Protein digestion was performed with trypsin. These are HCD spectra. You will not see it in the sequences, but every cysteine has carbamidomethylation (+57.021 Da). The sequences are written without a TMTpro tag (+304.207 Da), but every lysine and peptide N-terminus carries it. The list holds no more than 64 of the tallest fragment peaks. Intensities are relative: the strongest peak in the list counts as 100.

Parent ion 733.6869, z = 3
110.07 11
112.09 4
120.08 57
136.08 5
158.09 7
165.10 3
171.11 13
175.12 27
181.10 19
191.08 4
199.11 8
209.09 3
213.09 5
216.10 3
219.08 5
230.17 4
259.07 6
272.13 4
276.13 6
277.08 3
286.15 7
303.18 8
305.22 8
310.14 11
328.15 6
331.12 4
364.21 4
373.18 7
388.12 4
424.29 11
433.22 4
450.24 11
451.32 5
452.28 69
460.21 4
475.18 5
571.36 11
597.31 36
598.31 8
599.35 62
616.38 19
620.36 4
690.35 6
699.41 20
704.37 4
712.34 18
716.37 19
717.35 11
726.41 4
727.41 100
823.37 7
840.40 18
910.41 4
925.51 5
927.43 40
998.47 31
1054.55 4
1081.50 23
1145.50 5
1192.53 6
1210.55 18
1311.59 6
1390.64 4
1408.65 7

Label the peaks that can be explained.
b3 at 727.41 | b1 at 452.28 | b2 at 599.35 | immonium F at 120.08 | y7 at 927.43 | y4 at 597.31 | y8 at 998.47 | y1 at 175.12 | y9-64 at 1081.50 | a3 at 699.41 | int(PT-18) at 181.10 | y10-64 at 1210.55 | y6 at 840.40 | y5 at 712.34 | int(PT-28) at 171.11 | a2 at 571.36 | int(PTE-18) at 310.14 | a1 at 424.29 | y3 at 450.24 | int(PT) at 199.11 | intact tag at 305.22 | y2 at 303.18 | y12-64 at 1408.65 | y6-17 at 823.37 | y1-17 at 158.09 | y2-17 at 286.15 | int(PTE) at 328.15 | y11-64 at 1311.59 | int(EM[Oxidation]-18) at 259.07 | int(FQ) at 276.13 | y9 at 1145.50 | int(PTEM[Oxidation]) at 475.18 | int(M[Oxidation]A) at 219.08 | b5 at 925.51 | int(M[Oxidation]A-28) at 191.08 | immonium R-17 at 112.09 | int(SQD) at 331.12 | b6 at 1054.55 | y7-17 at 910.41 | y3-17 at 433.22 | int(SQ) at 216.10 | int(EM[Oxidation]) at 277.08

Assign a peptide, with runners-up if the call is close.
FFQPTEM[Oxidation]ASQDFFQR
Match confidence: 99%